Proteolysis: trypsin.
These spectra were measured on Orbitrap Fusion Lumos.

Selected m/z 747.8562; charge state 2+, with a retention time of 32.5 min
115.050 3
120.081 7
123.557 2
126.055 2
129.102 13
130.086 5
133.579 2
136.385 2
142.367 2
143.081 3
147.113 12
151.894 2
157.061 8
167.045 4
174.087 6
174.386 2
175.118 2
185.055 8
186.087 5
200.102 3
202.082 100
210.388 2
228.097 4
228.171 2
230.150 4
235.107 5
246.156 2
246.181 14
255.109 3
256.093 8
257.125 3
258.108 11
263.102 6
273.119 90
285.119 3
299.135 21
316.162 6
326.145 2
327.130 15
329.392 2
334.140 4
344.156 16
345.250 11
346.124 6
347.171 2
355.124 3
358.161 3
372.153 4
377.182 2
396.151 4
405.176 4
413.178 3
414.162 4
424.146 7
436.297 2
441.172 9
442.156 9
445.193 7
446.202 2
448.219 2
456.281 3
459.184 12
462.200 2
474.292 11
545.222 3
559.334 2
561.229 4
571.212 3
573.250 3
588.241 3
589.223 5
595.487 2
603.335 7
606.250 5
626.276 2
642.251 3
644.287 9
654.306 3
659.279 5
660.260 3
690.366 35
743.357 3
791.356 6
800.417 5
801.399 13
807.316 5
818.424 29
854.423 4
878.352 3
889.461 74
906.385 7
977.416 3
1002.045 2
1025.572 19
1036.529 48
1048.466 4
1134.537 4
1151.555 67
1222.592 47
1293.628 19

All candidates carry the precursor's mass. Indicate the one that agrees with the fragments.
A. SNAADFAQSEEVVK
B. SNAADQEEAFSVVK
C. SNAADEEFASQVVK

A (SNAADFAQSEEVVK).

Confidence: 99%
Annotated peaks: 147.113 [y1 +K], 246.181 [y2 +V], 345.250 [y3 +V], 474.292 [y4 +E], 603.335 [y5 +E], 690.366 [y6 +S], 818.424 [y7 +Q], 889.461 [y8 +A], 1036.529 [y9 +F], 1151.555 [y10 +D], 1222.592 [y11 +A], 1293.628 [y12 +A], 202.082 [b2 +SN], 273.119 [b3 +A], 344.156 [b4 +A], 459.184 [b5 +D], 606.250 [b6 +F], 129.102 [y1-H2O], 130.086 [y1-NH3], 228.171 [y2-H2O], 456.281 [y4-H2O], 800.417 [y7-H2O], 801.399 [y7-NH3], 1134.537 [y10-NH3], 185.055 [b2-NH3], 255.109 [b3-H2O], 256.093 [b3-NH3], 326.145 [b4-H2O], 327.130 [b4-NH3], 441.172 [b5-H2O], 442.156 [b5-NH3], 588.241 [b6-H2O], 589.223 [b6-NH3], 659.279 [b7-H2O], 660.260 [b7-NH3], 174.087 [a2], 316.162 [a4], 143.081 [internal AA], 186.087 [internal NA], 200.102 [internal AQ], 235.107 [internal DF-CO], 257.125 [internal NAA], 258.108 [internal AAD], 263.102 [internal DF], 334.140 [internal ADF], 346.124 [internal SEE], 347.171 [internal FAQ], 358.161 [internal EEV], 372.153 [internal NAAD], 405.176 [internal AADF], 445.193 [internal SEEV], 462.200 [internal DFAQ], 120.081 [imm(F)]